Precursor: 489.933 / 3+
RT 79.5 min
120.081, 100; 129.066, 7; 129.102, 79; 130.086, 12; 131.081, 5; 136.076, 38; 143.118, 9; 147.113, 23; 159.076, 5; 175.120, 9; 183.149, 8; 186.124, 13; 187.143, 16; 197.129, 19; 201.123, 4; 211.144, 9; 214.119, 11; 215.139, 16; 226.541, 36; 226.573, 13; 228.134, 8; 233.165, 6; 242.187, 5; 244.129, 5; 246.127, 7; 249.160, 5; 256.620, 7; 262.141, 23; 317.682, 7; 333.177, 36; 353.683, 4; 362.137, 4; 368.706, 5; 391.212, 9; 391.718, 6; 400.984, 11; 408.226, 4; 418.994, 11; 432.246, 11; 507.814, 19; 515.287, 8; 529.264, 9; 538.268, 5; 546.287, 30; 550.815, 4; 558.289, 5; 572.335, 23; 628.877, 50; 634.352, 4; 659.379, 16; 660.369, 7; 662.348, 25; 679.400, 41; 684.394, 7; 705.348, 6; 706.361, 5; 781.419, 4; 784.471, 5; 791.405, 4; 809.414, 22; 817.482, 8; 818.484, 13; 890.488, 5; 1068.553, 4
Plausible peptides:
  TGLKDFFLNVADK: very strong
Mods: none
Calculated mass: 1466.7769 Da
Share of listed intensity explained: 46%
Backbone bonds with an ion: 10 of 12
Source protein: Type-2 restriction enzyme (Ferpe_1710, H9UE23)
Position in protein: 136-148
Organism: Fervidobacterium pennivorans
Measured neutral mass: 1466.777 Da
Fragment ions:
147.113: y1
262.141: y2
333.177: y3
432.246: y4
546.287: y5
659.379: y6
1068.553: y9
159.076: b2
515.287: b5
662.348: b6
809.414: b7
129.102: y1-H2O
130.086: y1-NH3
244.129: y2-H2O
529.264: y5-NH3
791.405: b7-H2O
131.081: a2
634.352: a6
781.419: a7
408.226: internal-FFL
538.268: internal-KDFF
120.081: imm(F)

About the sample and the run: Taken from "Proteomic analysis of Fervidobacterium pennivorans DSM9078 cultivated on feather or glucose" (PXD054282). The analysed material came from Fervidobacterium pennivorans DSM 9078. Recorded for this sample: strain: DSM 9078; genome: CP003260. The enzyme used for digestion was trypsin. Tandem mass spectra were obtained on Orbitrap Exploris 480.